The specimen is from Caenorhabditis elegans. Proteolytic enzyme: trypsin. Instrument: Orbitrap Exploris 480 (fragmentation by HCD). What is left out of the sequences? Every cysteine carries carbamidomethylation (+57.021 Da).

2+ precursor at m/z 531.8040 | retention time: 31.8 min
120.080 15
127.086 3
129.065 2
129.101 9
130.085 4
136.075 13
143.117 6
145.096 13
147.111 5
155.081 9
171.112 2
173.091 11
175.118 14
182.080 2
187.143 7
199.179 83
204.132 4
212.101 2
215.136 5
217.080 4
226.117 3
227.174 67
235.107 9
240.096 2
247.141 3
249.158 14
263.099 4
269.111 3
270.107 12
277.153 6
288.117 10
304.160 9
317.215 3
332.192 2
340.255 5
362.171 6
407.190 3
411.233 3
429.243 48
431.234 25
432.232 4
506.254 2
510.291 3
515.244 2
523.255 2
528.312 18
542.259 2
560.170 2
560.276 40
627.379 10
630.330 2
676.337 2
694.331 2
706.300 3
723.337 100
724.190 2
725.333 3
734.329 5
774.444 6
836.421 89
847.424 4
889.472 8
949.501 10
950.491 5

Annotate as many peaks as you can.
175.118 is y1 +R, 431.234 is y4 +GQA, 560.276 is y5 +E, 723.337 is y6 +Y, 362.171 is y6^2+, 836.421 is y7 +I, 949.501 is y8 +L, 227.174 is b2 +LL, 340.255 is b3 +I, 542.259 is y5-H2O, 199.179 is a2, 249.158 is internal IY-CO, 277.153 is internal IY, 136.075 is immonium Y

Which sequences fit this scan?
LLIYEGQAR 90%

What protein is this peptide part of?
RRM domain-containing protein (rbm-25, H2L2D0), residues 694 to 702.

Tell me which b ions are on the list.
b2 and b3.

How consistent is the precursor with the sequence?
Taking 531.8007 as the calculated m/z, the error equals +6.1 ppm.

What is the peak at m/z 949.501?
Peak at m/z 949.501, assigned y8: the last 8 residues (LIYEGQAR), charge 1+.